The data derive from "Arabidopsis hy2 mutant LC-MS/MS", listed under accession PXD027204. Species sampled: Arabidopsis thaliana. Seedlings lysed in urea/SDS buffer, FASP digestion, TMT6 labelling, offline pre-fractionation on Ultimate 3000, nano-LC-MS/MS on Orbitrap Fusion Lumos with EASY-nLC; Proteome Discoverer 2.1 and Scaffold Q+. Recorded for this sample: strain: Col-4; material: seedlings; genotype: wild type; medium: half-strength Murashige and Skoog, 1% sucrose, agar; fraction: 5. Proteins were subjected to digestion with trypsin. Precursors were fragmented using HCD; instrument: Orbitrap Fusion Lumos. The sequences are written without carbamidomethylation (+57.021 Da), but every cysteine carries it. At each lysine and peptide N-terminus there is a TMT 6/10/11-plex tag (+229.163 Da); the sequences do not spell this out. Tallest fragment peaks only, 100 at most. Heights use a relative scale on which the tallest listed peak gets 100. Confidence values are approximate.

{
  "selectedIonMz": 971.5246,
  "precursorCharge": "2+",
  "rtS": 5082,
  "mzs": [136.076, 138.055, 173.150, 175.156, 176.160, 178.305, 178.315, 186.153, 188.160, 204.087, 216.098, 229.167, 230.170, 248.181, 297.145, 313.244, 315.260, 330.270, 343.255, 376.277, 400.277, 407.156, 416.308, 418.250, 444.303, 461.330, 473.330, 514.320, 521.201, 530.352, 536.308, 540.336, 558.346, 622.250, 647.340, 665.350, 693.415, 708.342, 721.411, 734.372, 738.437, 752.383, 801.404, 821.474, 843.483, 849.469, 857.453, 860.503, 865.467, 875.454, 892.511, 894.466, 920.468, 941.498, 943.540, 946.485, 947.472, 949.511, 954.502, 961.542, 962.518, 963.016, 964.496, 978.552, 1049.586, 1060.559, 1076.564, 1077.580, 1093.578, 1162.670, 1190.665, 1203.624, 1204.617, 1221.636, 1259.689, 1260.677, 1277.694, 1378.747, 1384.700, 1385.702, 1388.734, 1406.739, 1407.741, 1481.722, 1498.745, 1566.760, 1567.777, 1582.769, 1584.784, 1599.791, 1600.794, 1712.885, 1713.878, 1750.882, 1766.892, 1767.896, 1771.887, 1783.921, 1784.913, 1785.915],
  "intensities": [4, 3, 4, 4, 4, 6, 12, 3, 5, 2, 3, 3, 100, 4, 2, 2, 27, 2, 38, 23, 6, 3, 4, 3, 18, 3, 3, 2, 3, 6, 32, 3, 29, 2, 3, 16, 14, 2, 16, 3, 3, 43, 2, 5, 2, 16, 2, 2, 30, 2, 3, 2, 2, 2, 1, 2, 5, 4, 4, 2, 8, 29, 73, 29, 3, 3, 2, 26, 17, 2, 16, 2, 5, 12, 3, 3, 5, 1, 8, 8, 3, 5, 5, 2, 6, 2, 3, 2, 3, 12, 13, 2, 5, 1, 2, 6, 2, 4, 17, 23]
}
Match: LTNYQDILSECK 0.99
Molecular formula: C79[13C]8H142N18[15N]2O27S | Bonds covered: 11 of 11 | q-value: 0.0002 | Measured neutral mass: 1941.035 Da | Residues whose order the peaks leave open: none
Assignments: imm. Y (136.08), internal-TN (216.10), tag ion (230.17), a_1 (315.26), b_1 (343.26), y_1 (376.28), internal-YQD (407.16), a_2 (416.31), b_2 (444.30), internal-NYQD (521.20), a_3 (530.35), y_2 (536.31), b_3-H2O (540.34), b_3 (558.35), y_3-H2O (647.34), y_3 (665.35), a_4 (693.42), b_4 (721.41), y_4-H2O (734.37), y_4 (752.38), a_5 (821.47), b_5 (849.47), y_5 (865.47), b_6-H2O (946.49), b_6-NH3 (947.47), prec-H2O²⁺ (962.52), prec-NH3²⁺ (963.02), b_6 (964.50), y_6 (978.55), a_7 (1049.59), b_7-NH3 (1060.56), b_7 (1077.58), y_7 (1093.58), a_8 (1162.67), b_8 (1190.67), y_8-H2O (1203.62), y_8-NH3 (1204.62), y_8 (1221.64), b_9-H2O (1259.69), b_9-NH3 (1260.68), b_9 (1277.69), a_10 (1378.75), y_9 (1384.70), y_9 13C (1385.70), b_10-H2O (1388.73), b_10 (1406.74), b_10 13C (1407.74), y_10-NH3 (1481.72), y_10 (1498.75), b_11 (1566.76), y_11-NH3 (1582.77), y_11 (1599.79), y_11 13C (1600.79)